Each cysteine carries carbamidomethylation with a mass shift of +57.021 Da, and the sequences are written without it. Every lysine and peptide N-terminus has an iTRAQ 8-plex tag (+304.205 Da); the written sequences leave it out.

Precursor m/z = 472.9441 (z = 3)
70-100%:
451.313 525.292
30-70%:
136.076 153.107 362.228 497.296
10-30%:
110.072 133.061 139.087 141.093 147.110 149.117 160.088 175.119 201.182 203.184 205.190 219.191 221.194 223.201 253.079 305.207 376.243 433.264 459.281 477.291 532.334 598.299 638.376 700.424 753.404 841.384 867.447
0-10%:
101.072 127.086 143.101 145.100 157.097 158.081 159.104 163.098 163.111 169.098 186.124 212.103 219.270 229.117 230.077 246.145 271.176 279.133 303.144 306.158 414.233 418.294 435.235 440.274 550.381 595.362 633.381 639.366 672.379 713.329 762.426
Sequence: GYLDNVK (prob. 0.90)
Chemical formula: C50[13C]14H105N15[15N]2O18
Precursor error: -9.1 ppm
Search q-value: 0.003
Neutral mass: 1415.810 Da
Matched peaks: y1 at 451.313; y2 at 550.381; b1 at 362.228; b2 at 525.292; b3 at 638.376; b4 at 753.404; b5 at 867.447; y4-NH3 at 762.426; a2 at 497.296; immonium Y at 136.076

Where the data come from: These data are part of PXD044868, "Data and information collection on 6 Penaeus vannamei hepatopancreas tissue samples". This sample is of Penaeus vannamei origin. Experimental condition: material: hepatopancreas; treatment: white spot syndrome virus infection; time: 12 h post infection. Digestion: trypsin. The mass spectrometer was Q Exactive HF.